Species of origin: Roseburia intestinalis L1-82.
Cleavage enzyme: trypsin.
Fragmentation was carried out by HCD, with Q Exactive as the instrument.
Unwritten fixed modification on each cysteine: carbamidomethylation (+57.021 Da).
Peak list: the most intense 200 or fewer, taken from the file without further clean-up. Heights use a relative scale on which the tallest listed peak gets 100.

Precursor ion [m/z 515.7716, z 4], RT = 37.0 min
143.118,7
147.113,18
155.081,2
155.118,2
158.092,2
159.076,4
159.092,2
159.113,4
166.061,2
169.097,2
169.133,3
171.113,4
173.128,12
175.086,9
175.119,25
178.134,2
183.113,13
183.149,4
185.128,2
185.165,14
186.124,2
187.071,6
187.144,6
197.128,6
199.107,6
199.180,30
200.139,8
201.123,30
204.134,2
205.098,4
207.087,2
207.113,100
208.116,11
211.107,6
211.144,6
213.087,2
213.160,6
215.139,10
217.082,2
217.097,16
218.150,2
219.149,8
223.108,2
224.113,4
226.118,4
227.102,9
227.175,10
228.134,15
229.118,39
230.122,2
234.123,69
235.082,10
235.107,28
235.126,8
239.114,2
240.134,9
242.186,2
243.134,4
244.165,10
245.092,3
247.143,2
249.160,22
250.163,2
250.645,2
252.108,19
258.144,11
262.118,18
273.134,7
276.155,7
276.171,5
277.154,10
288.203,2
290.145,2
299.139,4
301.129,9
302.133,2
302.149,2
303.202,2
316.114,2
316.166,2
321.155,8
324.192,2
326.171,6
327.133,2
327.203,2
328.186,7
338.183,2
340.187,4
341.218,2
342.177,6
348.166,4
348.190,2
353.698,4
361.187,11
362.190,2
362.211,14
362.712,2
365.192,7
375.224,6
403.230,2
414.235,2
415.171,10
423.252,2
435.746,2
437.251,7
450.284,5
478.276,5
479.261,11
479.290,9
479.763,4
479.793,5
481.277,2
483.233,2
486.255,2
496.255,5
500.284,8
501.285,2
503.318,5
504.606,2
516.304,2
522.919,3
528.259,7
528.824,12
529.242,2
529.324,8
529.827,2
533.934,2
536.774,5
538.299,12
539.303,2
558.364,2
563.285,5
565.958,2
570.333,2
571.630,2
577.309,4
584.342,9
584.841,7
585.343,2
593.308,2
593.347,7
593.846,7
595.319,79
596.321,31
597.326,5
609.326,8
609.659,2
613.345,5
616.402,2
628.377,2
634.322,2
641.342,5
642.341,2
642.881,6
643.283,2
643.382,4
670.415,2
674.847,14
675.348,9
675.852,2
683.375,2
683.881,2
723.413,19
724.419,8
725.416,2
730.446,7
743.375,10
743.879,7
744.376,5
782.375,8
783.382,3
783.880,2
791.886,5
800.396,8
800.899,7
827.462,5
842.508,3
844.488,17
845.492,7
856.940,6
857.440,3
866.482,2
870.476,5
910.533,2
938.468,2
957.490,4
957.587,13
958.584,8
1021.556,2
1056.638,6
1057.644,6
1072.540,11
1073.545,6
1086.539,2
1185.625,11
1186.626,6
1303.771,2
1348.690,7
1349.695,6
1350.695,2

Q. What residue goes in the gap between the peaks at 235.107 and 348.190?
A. Delta = 113.083; match: leucine or isoleucine (L/I) (residue mass 113.084).

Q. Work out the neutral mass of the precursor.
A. Using (m/z − 1.00728) × 4, the mass is 2059.057 Da.

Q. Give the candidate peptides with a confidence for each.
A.
#1 AYLLNHYLDSFKGTVYR - 0.99

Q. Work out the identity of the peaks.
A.
* 207.113 = a2
* 595.319 = y5
* 596.321 = y5+i
* 235.107 = b2
* 175.119 = y1
* 723.413 = y6
* 217.097 = b2-H2O
* 362.211 = y6^2
* 674.847 = y11^2
* 538.299 = y4
* 258.144 = internal-GTV
* 1185.625 = y10
* 1072.540 = y9
* 208.116 = a2+i
* 479.261 = y8^2
* 415.171 = internal-NHY
* 743.375 = y12^2
* 675.348 = y11^2+i
* 240.134 = internal-GTV-H2O
* 724.419 = y6+i
* 321.155 = y2-NH3
* 800.396 = y13^2
* 609.326 = y15^3
* 800.899 = y13^2+i
* 1348.690 = y11
* 437.251 = y3
* 528.259 = y9-NH3^2
* 365.192 = internal-LNH
* 743.879 = y12^2+i
* 856.940 = y14^2
* 1349.695 = y11+i
* 1073.545 = y9+i
* 1186.626 = y10+i
* 870.476 = y7
* 791.886 = y13-NH3^2
* 744.376 = y12^2+2i
* 597.326 = y5+2i
* 478.276 = internal-LLNH
* 536.774 = y9^2
* 353.698 = y6-NH3^2
* 577.309 = y5-H2O
* 479.763 = y8^2+i
* 857.440 = y14^2+i
* 609.659 = y15^3+i
* 362.712 = y6^2+i
* 435.746 = y7^2
* 539.303 = y4+i
* 529.242 = internal-HYLD
* 348.190 = b3
* 675.852 = y11^2+2i
* 338.183 = y2
* 533.934 = y13^3
* 158.092 = y1-NH3
* 341.218 = internal-LLN
* 571.630 = y14^3
* 486.255 = b8-NH3^2
* 1350.695 = y11+2i
* 725.416 = y6+2i

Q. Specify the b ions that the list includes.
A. b2 and b3.

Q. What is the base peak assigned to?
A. The ion at m/z 207.113 is a2, corresponding to the first 2 residues (AY), charge 1+, minus CO.

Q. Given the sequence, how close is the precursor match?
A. Theoretical m/z 515.7705; mass error +2.2 ppm.

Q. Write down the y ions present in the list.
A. y1, y2, y3, y4, y5, y6, y7, y8, y9, y10, y11, y12, y13, y14 and y15.